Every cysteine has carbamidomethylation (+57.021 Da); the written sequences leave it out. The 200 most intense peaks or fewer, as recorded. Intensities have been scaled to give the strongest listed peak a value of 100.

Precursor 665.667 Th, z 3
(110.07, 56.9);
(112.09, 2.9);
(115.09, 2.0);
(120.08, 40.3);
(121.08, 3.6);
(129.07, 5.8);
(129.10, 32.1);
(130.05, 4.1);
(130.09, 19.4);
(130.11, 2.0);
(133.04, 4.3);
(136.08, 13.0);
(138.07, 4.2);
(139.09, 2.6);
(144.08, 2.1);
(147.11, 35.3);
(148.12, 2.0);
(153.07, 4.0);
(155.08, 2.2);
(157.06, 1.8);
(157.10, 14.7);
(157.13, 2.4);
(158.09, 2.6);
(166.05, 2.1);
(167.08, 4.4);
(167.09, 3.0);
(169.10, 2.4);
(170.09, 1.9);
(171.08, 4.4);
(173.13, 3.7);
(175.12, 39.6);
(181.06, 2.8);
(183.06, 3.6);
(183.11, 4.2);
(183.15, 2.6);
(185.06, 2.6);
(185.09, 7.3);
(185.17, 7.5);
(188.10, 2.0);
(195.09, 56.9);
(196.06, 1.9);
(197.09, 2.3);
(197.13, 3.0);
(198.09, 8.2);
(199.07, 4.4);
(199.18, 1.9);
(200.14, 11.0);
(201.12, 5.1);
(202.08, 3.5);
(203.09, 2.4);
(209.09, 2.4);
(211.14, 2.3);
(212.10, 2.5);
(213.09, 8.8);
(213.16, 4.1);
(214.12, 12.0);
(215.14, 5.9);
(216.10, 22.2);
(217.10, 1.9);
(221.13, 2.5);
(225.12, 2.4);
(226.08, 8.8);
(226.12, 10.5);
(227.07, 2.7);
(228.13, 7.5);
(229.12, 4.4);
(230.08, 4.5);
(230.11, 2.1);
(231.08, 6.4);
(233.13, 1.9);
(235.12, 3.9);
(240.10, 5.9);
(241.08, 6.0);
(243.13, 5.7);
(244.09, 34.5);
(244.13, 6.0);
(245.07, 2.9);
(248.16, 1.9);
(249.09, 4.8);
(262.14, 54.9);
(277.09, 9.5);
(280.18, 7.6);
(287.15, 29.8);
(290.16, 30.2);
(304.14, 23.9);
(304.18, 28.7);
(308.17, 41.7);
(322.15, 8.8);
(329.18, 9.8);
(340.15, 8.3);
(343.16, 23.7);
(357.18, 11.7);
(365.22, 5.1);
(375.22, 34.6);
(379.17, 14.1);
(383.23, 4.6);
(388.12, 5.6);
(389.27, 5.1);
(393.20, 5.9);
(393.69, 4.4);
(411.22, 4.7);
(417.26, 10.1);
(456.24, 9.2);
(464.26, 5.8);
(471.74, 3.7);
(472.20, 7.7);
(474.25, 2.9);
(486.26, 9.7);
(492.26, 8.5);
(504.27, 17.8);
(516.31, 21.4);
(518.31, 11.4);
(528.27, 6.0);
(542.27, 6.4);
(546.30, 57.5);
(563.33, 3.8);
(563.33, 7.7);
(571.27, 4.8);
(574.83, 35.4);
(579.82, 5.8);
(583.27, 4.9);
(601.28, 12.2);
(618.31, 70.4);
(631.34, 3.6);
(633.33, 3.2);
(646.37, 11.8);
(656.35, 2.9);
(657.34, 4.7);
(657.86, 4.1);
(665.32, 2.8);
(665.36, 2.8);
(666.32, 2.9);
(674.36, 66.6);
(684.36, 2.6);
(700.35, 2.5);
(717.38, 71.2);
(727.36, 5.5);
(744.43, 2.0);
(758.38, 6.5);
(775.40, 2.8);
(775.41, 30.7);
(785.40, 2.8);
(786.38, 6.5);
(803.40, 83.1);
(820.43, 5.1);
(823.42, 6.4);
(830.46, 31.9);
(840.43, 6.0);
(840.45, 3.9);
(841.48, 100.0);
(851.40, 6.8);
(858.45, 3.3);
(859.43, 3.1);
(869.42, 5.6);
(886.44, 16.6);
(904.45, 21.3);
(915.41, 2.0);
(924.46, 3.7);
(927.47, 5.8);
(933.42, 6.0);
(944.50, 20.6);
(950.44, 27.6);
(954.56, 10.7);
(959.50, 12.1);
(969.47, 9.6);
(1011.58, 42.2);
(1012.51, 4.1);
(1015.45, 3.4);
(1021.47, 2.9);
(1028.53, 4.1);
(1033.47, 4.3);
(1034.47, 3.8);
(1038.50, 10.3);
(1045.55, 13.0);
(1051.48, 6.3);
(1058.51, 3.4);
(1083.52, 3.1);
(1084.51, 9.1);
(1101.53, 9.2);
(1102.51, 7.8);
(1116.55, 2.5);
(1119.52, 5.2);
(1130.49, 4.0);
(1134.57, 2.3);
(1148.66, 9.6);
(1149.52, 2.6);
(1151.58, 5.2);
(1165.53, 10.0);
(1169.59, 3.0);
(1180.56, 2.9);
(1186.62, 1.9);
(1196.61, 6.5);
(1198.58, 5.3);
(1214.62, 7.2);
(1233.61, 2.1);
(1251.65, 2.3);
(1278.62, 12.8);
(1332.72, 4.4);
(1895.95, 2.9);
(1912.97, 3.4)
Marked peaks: y1 +K = 147.11; y2 +D = 262.14; y3 +L = 375.22; y4 +E = 504.27; y5 +N = 618.31; y6 +V = 717.38; y7 +L = 830.46; y8 +N = 944.50; y9 +T = 1045.55; y15^2 = 924.46; b2 +FR = 304.18; b3 +I = 417.26; b4 +E = 546.30; b5 +Q = 674.36; b6 +E = 803.40; b7 +M(ox) = 950.44; b8 +T = 1051.48; b9 +N = 1165.53; b9^2 = 583.27; b10 +L = 1278.62; y1-H2O = 129.10; y1-NH3 = 130.09; y2-H2O = 244.13; y4-H2O = 486.26; y5-NH3 = 601.28; y6-NH3 = 700.35; y9-NH3 = 1028.53; b2-NH3 = 287.15; b2-NH3^2 = 144.08; b5-H2O = 656.35; b5-NH3 = 657.34; b6-H2O = 785.40; b6-NH3 = 786.38; b6-H2O^2 = 393.20; b6-NH3^2 = 393.69; b7-CH4SO = 886.44; b7-NH3 = 933.42; b8-H2O = 1033.47; b9-CH4SO = 1101.53; b10-CH4SO = 1214.62; a3 = 389.27; a4 = 518.31; a5 = 646.37; a6 = 775.41; int(LV-CO) = 185.17; int(TN-CO) = 188.10; int(TN-H2O) = 198.09; int(NL-CO) = 200.14; int(LD-CO) = 201.12; int(LV) = 213.16; int(VN) = 214.12; int(IE-CO) = 215.14; int(TN) = 216.10; int(IE-H2O) = 225.12; int(NE-H2O) = 226.08; int(NL) = 228.13; int(LD) = 229.12; int(M(ox)T-H2O) = 231.08; int(IE) = 243.13; int(NE) = 244.09; int(M(ox)T) = 249.09; int(EM(ox)) = 277.09; int(TNL) = 329.18; int(VNE) = 343.16; int(NEL) = 357.18; int(LVNE) = 456.24; immonium R-NH3 = 112.09; immonium F = 120.08; immonium F+i = 121.08; y1-H2O+i = 130.11; y1+i = 148.12; int(TN)+i = 217.10; b8-H2O+i = 1034.47
Best hit: FRIEQEM(ox)TNLVNELDK - 99%
Mods: oxidation on M7; Monoisotopic mass: 1993.9779 Da; Share of listed intensity explained: 54%; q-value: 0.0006; Organism: Spodoptera frugiperda; Neutral mass: 1993.979 Da; Residues the ladder does not order: none

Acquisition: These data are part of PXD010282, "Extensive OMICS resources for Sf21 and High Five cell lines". Species in the dataset: Spodoptera frugiperda and Trichoplusia ni. Experimental condition: strain: Sf21; material: cells; extract: tryptic peptides, high pH reversed-phase prefractionated; method: MaxQuant Andromeda peak list, HCD FTMS. Digestion was done with trypsin. Fragment m/z values are singly charged equivalents where a charge could be assigned, and as recorded otherwise.